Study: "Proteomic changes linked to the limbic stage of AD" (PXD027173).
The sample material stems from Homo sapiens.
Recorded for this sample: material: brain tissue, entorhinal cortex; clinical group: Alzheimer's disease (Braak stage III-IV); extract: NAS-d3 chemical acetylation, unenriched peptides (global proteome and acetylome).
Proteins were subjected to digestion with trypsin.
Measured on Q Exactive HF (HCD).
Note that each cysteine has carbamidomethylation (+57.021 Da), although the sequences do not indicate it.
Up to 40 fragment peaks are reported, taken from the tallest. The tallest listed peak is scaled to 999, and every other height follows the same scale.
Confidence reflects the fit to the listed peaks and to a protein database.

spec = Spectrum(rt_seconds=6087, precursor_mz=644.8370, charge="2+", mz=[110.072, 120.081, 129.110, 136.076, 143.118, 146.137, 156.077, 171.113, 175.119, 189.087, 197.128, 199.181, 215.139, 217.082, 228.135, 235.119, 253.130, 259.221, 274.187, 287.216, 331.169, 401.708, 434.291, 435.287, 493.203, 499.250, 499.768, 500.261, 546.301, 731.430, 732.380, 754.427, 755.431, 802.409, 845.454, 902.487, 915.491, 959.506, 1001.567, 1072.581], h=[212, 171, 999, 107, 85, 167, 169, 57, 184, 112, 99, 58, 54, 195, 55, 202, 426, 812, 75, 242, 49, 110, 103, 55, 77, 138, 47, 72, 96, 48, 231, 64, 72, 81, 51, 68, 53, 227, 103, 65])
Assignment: SELGGIWSVGQR (confident, 99%)
Modifications: none; Chemical formula: C56H89N17O18; Calculated mass: 1287.6571 Da; Precursor mass error: +1.8 ppm; Share of listed intensity explained: 19%; Protein: COP9 signalosome complex subunit 8 (COPS8, Q99627); Position in protein: 69-80; Species: Homo sapiens; Neutral mass: 1287.659 Da; Specificity: one end was not made by the enzyme; Order taken from the database: S1-E2, G5-I6, S8-Q11
Peak identities: 175.119 y1+ | 546.301 y5+ | 732.380 y6+ | 902.487 y8+ | 959.506 y9+ | 1072.581 y10+ | 217.082 b2+ | 189.087 a2+